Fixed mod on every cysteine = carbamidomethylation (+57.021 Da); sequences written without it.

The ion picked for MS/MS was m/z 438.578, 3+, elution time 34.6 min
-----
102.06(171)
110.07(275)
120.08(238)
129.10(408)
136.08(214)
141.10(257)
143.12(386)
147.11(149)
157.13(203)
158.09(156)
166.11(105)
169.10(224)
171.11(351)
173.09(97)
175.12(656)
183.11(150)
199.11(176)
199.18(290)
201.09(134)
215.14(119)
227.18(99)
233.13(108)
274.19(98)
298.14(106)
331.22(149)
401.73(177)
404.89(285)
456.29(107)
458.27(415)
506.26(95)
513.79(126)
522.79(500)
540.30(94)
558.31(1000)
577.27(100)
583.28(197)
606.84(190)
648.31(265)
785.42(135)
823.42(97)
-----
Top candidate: TPAEISAALERR
Confidence: 0.99
Elemental formula: C55H96N18O19; Calculated mass: 1312.7099 Da; Stretches of unproven order: S6-E10
Fragment annotation:
558.31	y10 2+
175.12	y1
522.79	y9 2+
458.27	y8 2+
171.11	a2
404.89	y11 3+
141.10	internal-PA-CO
169.10	internal-PA
606.84	y11 2+
401.73	y7 2+
199.11	b2
102.06	immonium E
158.09	y1-NH3
331.22	y2
785.42	y7-NH3
201.09	internal-AE
513.79	y9-H2O 2+
298.14	internal-PAE
166.11	y2 2+
173.09	internal-AE-CO

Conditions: The sample is from Streptomyces peucetius subsp. caesius. The proteins were cleaved with trypsin. Data were collected with HCD fragmentation on Q Exactive HF.